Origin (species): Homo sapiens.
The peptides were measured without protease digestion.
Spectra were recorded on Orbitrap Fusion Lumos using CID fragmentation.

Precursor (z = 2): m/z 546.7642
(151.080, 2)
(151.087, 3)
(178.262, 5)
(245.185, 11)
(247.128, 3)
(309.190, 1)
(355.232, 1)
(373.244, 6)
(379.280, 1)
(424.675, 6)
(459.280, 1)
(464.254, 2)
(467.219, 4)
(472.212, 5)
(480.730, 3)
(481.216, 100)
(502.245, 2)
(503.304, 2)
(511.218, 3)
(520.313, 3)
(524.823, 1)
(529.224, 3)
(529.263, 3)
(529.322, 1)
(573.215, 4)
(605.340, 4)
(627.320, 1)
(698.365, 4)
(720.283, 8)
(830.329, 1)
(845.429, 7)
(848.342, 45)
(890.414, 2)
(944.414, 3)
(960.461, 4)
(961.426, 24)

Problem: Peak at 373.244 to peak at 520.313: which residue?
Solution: A residue mass of 147.068, that of phenylalanine (F), matches the observed gap of 147.069.

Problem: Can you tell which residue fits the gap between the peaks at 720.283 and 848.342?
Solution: Gap of 128.059 observed, consistent with residue mass 128.059 for glutamine (Q).

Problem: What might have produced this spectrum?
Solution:
1. QADEEFQIL (prob. 99%)

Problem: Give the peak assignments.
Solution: y2 at 245.185, y3-H2O at 355.232, y3 at 373.244, y4 at 520.313, b5 at 573.215, b6 at 720.283, b7-H2O at 830.329, b7 at 848.342, b8 at 961.426

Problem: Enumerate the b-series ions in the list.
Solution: b5, b6, b7 and b8.